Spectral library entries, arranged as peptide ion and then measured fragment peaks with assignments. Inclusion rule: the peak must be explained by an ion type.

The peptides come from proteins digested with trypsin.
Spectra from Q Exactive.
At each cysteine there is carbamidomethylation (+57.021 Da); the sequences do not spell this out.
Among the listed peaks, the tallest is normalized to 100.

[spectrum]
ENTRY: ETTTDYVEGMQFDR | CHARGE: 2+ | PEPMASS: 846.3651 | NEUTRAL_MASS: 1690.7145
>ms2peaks
102.055 | 5.24 (a1)
104.053 | 5.33 (immonium M)
112.088 | 4.45 (immonium R-NH3)
136.076 | 25.85 (immonium Y)
175.120 | 50.29 (y1)
203.103 | 19.27 (a2)
213.087 | 18.03 (b2-H2O)
231.097 | 5.79 (b2)
251.101 | 5.26 (internal DY-CO)
279.100 | 6.21 (internal DY)
300.120 | 11.90 (internal TTD-H2O)
314.134 | 7.15 (b3-H2O)
318.128 | 8.20 (internal TTD)
437.212 | 5.50 (y3)
565.274 | 9.70 (y4)
696.320 | 8.79 (y5)
753.336 | 83.94 (y6)
864.364 | 5.83 (y7-H2O)
882.378 | 100.00 (y7)
981.449 | 46.46 (y8)
1127.468 | 6.32 (b10)
1144.519 | 62.21 (y9)
1259.523 | 22.24 (y10)
1360.589 | 7.97 (y11)
1461.610 | 8.10 (y12)
Probability: 99%

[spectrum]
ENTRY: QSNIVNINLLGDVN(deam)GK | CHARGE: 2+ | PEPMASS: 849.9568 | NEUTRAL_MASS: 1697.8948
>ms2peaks
101.070 | 24.93 (a1)
129.102 | 33.91 (y1-H2O)
130.087 | 12.76 (y1-NH3)
147.113 | 21.01 (y1)
186.124 | 13.42 (y2-H2O)
187.108 | 15.73 (y2-NH3)
198.088 | 24.84 (b2-H2O)
199.072 | 29.25 (b2-NH3)
200.140 | 67.04 (internal NI-CO)
202.083 | 19.34 (internal SN)
204.135 | 65.48 (y2)
214.119 | 20.52 (internal VN)
216.098 | 72.17 (b2)
228.135 | 78.86 (internal NI)
286.140 | 11.36 (internal LGD)
301.151 | 11.54 (y3-H2O)
312.130 | 47.12 (b3-H2O)
313.114 | 72.66 (b3-NH3)
315.167 | 16.37 (internal SNI)
319.162 | 60.74 (y3)
327.203 | 24.82 (internal NIV)
330.141 | 58.74 (b3)
341.220 | 25.76 (internal INL)
342.177 | 21.53 (internal NIN)
415.231 | 16.06 (a4)
418.231 | 41.82 (y4)
425.214 | 29.03 (b4-H2O)
426.198 | 45.34 (b4-NH3)
443.225 | 17.98 (b4)
455.263 | 20.86 (internal NINL)
525.270 | 12.08 (b5-NH3)
533.258 | 20.63 (y5)
590.279 | 100.00 (y6)
638.326 | 13.15 (b6-H2O)
703.363 | 61.67 (y7)
816.450 | 24.76 (y8)
930.490 | 53.86 (y9)
1043.577 | 21.61 (y10)
1157.623 | 28.39 (y11)
1256.694 | 24.66 (y12)
Probability: 99%

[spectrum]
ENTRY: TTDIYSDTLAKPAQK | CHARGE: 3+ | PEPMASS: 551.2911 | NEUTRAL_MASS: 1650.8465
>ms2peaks
101.070 | 13.77 (immonium Q)
129.103 | 47.36 (y1-H2O)
130.087 | 100.00 (y1-NH3)
136.076 | 96.83 (immonium Y)
141.103 | 6.56 (internal PA-CO)
147.113 | 16.99 (y1)
169.097 | 6.08 (internal PA)
175.108 | 42.80 (a2)
185.092 | 21.75 (b2-H2O)
189.087 | 6.57 (internal TD-CO)
199.072 | 5.30 (internal TD-H2O)
200.140 | 9.56 (internal AK)
201.124 | 60.60 (internal DI-CO)
203.103 | 18.41 (b2)
217.083 | 16.52 (internal TD)
223.108 | 11.54 (internal YS-CO)
229.119 | 12.92 (internal DI)
251.103 | 8.09 (internal YS)
257.161 | 6.23 (y2-H2O)
258.145 | 10.69 (y2-NH3)
275.172 | 8.27 (y2)
286.103 | 6.62 (internal SDT-H2O)
297.156 | 15.41 (internal PAQ)
300.120 | 19.75 (b3-H2O)
304.115 | 10.83 (internal SDT)
312.155 | 5.05 (internal TDI-H2O)
313.187 | 21.33 (y6-NH3^2)
318.131 | 15.09 (b3)
330.166 | 6.72 (internal TDI)
346.210 | 5.29 (y3)
348.122 | 6.99 (internal YSD-H2O)
366.130 | 5.80 (internal YSD)
425.252 | 6.15 (y4-H2O)
426.235 | 5.98 (y4-NH3)
443.263 | 77.73 (y4)
467.176 | 4.78 (internal YSDT)
529.794 | 5.33 (y10^2)
571.360 | 16.82 (y5)
642.395 | 29.49 (y6)
753.374 | 4.98 (b14^2)
755.480 | 9.72 (y7)
856.524 | 10.41 (y8)
971.546 | 8.72 (y9)
1058.584 | 11.18 (y10)
1221.650 | 12.27 (y11)
Probability: 99%